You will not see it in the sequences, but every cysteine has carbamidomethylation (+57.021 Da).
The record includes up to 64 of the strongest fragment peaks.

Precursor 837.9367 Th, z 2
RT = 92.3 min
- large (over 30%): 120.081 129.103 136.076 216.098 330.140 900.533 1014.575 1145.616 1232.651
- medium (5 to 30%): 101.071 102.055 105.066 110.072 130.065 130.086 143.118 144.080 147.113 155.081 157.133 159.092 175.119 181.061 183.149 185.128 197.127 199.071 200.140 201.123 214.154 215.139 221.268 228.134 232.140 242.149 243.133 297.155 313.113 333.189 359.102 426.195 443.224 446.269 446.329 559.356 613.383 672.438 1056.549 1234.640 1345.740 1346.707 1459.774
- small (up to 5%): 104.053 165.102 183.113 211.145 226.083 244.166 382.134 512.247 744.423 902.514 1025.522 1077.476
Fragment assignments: 175.119 = y1+ +R, 232.140 = y2+ +G, 333.189 = y3+ +T, 446.269 = y4+ +L, 559.356 = y5+ +L, 672.438 = y6+ +L, 900.533 = y8+ +PM, 1014.575 = y9+ +N, 1145.616 = y10+ +M, 1232.651 = y11+ +S, 1345.740 = y12+ +L, 1459.774 = y13+ +N, 216.098 = b2+ +SQ, 330.140 = b3+ +N, 443.224 = b4+ +L, 199.071 = b2-NH3+, 313.113 = b3-NH3+, 426.195 = b4-NH3+, 512.247 = b5-H2O+, 183.113 = internal LS-H2O, 197.127 = internal LT-H2O, 200.140 = internal NL-CO, 201.123 = internal LS, 215.139 = internal LT, 228.134 = internal NL, 101.071 = Q immonium, 104.053 = M immonium
Interpretation: SQNLSMNPMLLLTGR, very strong
Calculated mass: 1673.8593 Da
Bonds covered: 12 of 14
Species: Homo sapiens
Order not fixed by the main ion series: S1-Q2, P8-M9

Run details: The sample derives from Homo sapiens. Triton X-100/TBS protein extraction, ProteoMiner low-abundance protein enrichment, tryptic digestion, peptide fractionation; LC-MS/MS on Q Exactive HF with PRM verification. Recorded for this sample: material: liver tissue; method: LC-MS/MS, Q Exactive HF. The peptide ions were fragmented by HCD.